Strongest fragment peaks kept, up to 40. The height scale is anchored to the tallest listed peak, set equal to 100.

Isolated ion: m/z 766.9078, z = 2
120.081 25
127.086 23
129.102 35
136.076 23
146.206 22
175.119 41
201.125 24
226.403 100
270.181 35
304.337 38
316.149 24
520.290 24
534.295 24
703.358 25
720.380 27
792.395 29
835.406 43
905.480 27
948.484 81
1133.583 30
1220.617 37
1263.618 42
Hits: {"GVISDILDWK[+43.0058]TSR": "very likely"}
Modifications: carbamylation on K10
Theoretical neutral mass: 1531.7995 Da
Mass error: +1.0 ppm
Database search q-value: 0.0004
From protein: Acetyl-CoA carboxylase 1 (ACACA, Q13085)
Position in protein: 2200-2212
Organism: Homo sapiens
Precursor neutral mass: 1531.801 Da
Identified fragments: 129.102 -> a2, 175.119 -> y1, 201.125 -> int(IS), 270.181 -> b3, 316.149 -> int(ISD), 534.295 -> y4, 703.358 -> y5-NH3, 720.380 -> y5, 835.406 -> y6, 948.484 -> y7, 1263.618 -> y10

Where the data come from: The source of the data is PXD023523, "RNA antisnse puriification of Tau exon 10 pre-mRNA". Origin (species): Homo sapiens. UV crosslinking (600 mJ/cm2), lysis, biotinylated 90-mer DNA probe capture of target RNA on streptavidin beads, tryptic digestion; nanoLC C18 120 min gradient on Q Exactive HF, top-20 DDA; Proteome Discoverer 2.2. The protease here was trypsin. Data were collected with HCD fragmentation on Q Exactive HF.